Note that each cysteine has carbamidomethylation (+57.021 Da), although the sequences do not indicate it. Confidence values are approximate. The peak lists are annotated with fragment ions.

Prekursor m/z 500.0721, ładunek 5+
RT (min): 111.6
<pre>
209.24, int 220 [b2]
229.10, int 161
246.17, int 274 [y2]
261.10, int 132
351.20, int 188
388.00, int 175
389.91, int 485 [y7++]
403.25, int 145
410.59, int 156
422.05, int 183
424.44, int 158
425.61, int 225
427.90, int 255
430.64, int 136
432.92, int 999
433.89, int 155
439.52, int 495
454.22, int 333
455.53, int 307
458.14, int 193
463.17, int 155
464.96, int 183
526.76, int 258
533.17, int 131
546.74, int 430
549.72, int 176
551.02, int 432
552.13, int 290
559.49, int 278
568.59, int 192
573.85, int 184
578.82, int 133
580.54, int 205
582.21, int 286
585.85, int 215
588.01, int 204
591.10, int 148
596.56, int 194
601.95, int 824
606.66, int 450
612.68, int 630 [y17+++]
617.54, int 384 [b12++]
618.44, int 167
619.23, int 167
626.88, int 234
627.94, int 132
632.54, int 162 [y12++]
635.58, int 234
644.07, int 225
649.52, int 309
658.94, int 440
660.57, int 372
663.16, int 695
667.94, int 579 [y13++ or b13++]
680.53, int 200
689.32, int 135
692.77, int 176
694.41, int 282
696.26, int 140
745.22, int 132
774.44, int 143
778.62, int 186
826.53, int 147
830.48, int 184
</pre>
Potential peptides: {"AHVGKPAPEFQATAVVDGAFKEVK": "probable"}
Mods: none | Monoisotopic mass: 2495.3173 Da | Explained intensity: 16% | Cleavages seen: 5 of 23 | Taxon: Bos taurus | Neutral mass: 2495.324 Da | Stretches of unproven order: A1-H2, V3-A7, P8-A12, T13-D17, G18-E22, V23-K24

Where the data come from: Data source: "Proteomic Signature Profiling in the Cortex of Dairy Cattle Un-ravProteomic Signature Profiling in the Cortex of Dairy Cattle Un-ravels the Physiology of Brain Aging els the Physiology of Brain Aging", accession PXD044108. Taxonomy: Bos taurus. Experimental condition: material: brain cortex; health: healthy; treatment: aged (16-24 years). The enzyme used for digestion was trypsin. Fragmentation by CID; spectra measured on LTQ Orbitrap. Expect fragment mass errors of up to 0.5 m/z.